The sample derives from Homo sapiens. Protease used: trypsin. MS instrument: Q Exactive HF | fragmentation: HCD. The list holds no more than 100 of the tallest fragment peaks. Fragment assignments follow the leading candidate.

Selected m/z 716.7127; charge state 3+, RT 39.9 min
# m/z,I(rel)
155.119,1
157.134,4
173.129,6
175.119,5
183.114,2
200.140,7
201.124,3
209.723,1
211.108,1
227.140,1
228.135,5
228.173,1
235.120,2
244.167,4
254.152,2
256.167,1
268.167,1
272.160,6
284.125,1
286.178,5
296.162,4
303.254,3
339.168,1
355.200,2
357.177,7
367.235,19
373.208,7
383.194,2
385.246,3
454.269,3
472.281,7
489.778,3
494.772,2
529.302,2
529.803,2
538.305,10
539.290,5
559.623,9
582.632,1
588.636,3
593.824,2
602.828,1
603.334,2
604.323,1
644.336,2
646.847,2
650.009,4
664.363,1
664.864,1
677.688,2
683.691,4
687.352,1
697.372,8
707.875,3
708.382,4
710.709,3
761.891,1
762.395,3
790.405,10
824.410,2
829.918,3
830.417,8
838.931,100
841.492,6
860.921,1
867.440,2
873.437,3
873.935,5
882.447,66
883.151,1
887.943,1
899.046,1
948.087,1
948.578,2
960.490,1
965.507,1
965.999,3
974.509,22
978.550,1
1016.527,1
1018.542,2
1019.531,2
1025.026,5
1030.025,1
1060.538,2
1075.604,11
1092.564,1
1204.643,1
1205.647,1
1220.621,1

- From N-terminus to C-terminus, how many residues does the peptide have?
  20 residues long.

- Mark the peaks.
  175.119 (y1 +R); 824.410 (y8); 539.290 (y10 2+ +PR); 1205.647 (y11 +K); 603.334 (y11 2+); 646.847 (y12 2+ +S); 697.372 (y13 2+ +T); 761.891 (y14 2+ +E); 790.405 (y15 2+ +G); 838.931 (y16 2+ +P); 882.447 (y17 2+ +S); 588.636 (y17 3+); 974.509 (y18 2+ +K[Propionyl]); 650.009 (y18 3+); 1025.026 (y19 2+ +T); 683.691 (y19 3+); 201.124 (b2 +VT); 385.246 (b3 +K[Propionyl]); 472.281 (b4 +S); 1060.538 (y10-NH3); 830.417 (y16-NH3 2+); 873.437 (y17-H2O 2+); 873.935 (y17-NH3 2+); 965.507 (y18-H2O 2+); 965.999 (y18-NH3 2+); 1016.527 (y19-NH3 2+); 183.114 (b2-H2O); 367.235 (b3-H2O); 454.269 (b4-H2O); 173.129 (a2); 710.709 (parent-H2O 3+); 244.167 (K[Propionyl]S-CO internal); 254.152 (K[Propionyl]S-H2O internal); 268.167 (TK[Propionyl]-H2O internal); 272.160 (K[Propionyl]S internal); 284.125 (PGE internal); 286.178 (TK[Propionyl] internal); 355.200 (TK[Propionyl]S-H2O internal); 373.208 (TK[Propionyl]S internal)

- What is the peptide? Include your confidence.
  VTK[Propionyl]SPGETSKPRPFAGGGYR [good]